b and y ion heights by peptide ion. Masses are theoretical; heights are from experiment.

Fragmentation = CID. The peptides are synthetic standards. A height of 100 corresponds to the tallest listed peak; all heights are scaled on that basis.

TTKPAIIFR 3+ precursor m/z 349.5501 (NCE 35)
    175.1190, 6 "y1+"
    203.1026, 7 "b2+"
    218.1394, 49 "y3++"
    250.1474, 2 "b5++"
    274.6814, 10 "y4++"
    306.6894, 25 "b6++"
    322.1874, 72 "y2+"
    331.1976, 1 "b3+"
    363.2314, 10 "b7++"
    422.7738, 22 "y7++"
    435.2714, 100 "y3+"
    436.7657, 21 "b8++"
    473.2976, 20 "y8++"
    499.2875, 17 "b5+"
    548.3555, 3 "y4+"
    612.3715, 39 "b6+"
    716.4454, 2 "y6+"

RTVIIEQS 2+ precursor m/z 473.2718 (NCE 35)
    234.1084, 17 "y2+"
    258.1561, 17 "b2+"
    292.2000, 6 "b5++"
    357.2245, 61 "b3+"
    363.1510, 31 "y3+"
    420.7505, 83 "b7++"
    583.3926, 100 "b5+"
    589.3192, 4 "y5+"
    688.3876, 2 "y6+"
    712.4352, 42 "b6+"
    840.4938, 13 "b7+"

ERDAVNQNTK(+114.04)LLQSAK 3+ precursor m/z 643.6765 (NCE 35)
    218.1499, 6 "y2+"
    286.1510, 7 "b2+"
    305.1819, 41 "y3+"
    343.1668, 2 "b6++"
    401.1779, 11 "b3+"
    407.1961, 9 "b7++"
    433.2405, 40 "y4+"
    451.2769, 23 "y7++"
    464.2176, 10 "b8++"
    472.2150, 9 "b4+"
    501.8008, 51 "y8++"
    514.7414, 20 "b9++"
    546.3246, 73 "y5+"
    558.8222, 24 "y9++"
    571.2834, 65 "b5+"
    622.8515, 15 "y10++"
    635.8104, 11 "b10++"
    659.4086, 100 "y6+"
    679.8730, 22 "y11++"
    685.3264, 42 "b6+"
    692.3524, 15 "b11++"
    729.4072, 3 "y12++"
    748.8944, 21 "b12++"
    764.9257, 7 "y13++"
    813.3849, 84 "b7+"
    822.4392, 5 "y14++"
    856.4398, 10 "b14++"
    891.9583, 31 "b15++"
    900.4897, 3 "y15++"
    901.5466, 54 "y7+"
    927.4279, 35 "b8+"
    1002.5942, 24 "y8+"
    1028.4756, 17 "b9+"
    1116.6372, 10 "y9+"

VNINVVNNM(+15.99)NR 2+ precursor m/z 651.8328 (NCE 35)
    214.1186, 15 "b2+"
    289.1619, 6 "y2+"
    327.2027, 12 "b3+"
    382.1794, 3 "y6++"
    436.1973, 9 "y3+"
    441.2456, 13 "b4+"
    488.7351, 6 "y8++"
    540.3140, 49 "b5+"
    545.2771, 45 "y9++"
    550.2402, 27 "y4+"
    602.2986, 13 "y10++"
    639.3824, 30 "b6+"
    664.2831, 61 "y5+"
    753.4254, 16 "b7+"
    763.3516, 100 "y6+"
    862.4200, 18 "y7+"
    867.4683, 6 "b8+"
    976.4629, 43 "y8+"
    1014.5037, 3 "b9+"
    1089.5470, 7 "y9+"
    1128.5466, 3 "b10+"

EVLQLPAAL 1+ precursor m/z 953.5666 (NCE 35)
    342.2024, 5 "b3+"
    371.2289, 30 "y4+"
    470.2609, 9 "b4+"
    484.3130, 15 "y5+"
    583.3450, 75 "b5+"
    612.3715, 9 "y6+"
    680.3978, 3 "b6+"
    725.4556, 8 "y7+"
    751.4349, 11 "b7+"
    822.4720, 100 "b8+"
    824.5240, 2 "y8+"

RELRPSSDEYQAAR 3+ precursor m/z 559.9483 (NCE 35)
    175.1190, 7 "y1+"
    246.1561, 2 "y2+"
    278.1717, 5 "b4++"
    286.1510, 6 "b2+"
    304.6612, 1 "y5++"
    317.1932, 5 "y3+"
    370.2141, 1 "b6++"
    399.2350, 5 "b3+"
    413.7301, 4 "b7++"
    445.2518, 8 "y4+"
    471.2436, 100 "b8++"
    513.7280, 6 "y9++"
    535.7649, 13 "b9++"
    608.3151, 22 "y5+"
    617.2966, 10 "b10++"
    640.3049, 1 "y11++"
    681.3259, 19 "b11++"
    696.8469, 26 "y12++"
    716.8444, 22 "b12++"
    737.3577, 39 "y6+"
    739.4210, 7 "b6+"
    752.3630, 31 "b13++"
    761.3682, 18 "y13++"
    852.3846, 4 "y7+"
    939.4166, 3 "y8+"
    1026.4487, 1 "y9+"
    1123.5015, 6 "y10+"